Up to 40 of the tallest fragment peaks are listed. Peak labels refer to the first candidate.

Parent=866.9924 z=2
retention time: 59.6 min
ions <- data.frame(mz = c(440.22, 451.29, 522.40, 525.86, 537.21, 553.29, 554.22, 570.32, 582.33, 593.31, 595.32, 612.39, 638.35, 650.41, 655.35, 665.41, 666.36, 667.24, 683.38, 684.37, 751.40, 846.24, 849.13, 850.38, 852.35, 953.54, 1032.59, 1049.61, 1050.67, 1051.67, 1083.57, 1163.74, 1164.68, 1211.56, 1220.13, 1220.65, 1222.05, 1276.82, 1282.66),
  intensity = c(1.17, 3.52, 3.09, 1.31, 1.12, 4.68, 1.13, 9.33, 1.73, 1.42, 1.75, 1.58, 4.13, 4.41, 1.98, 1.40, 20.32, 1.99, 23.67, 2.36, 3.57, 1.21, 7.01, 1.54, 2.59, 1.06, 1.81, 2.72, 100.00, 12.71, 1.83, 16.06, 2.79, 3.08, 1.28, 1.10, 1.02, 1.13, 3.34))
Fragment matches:
- b_5-NH3, 440.22
- y_1, 451.29
- y_2, 522.40
- b_6-NH3, 553.29
- b_6-NH3 isotope, 554.22
- b_6, 570.32
- y_4, 650.41
- b_7-H2O, 665.41
- b_7-NH3, 666.36
- b_7-NH3 isotope, 667.24
- b_7, 683.38
- b_7 isotope, 684.37
- y_5, 751.40
- y_8, 1050.67
- y_8 isotope, 1051.67
- b_11, 1083.57
- y_9, 1163.74
- y_9 isotope, 1164.68
- b_13, 1211.56
- b_14, 1282.66
Candidate: AAAENIIPTTTGAAK(+304.21) (0.99)
Mods: a TMTpro tag on K15
Chemical formula: C69[13C]7H130N18[15N]2O25
Calculated mass: 1731.9692 Da
Protein match: NAD-dependent glyceraldehyde-3-phosphate dehydrogenase (KY5_1871c, A0A291Q5A1)
Species: Streptomyces formicae
Precursor neutral mass: 1731.970 Da

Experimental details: Sample from Streptomyces formicae. The digesting enzyme was trypsin. Recorded with CID fragmentation (instrument: Orbitrap Eclipse). Low-resolution MS/MS; allow 0.5 m/z on fragment masses.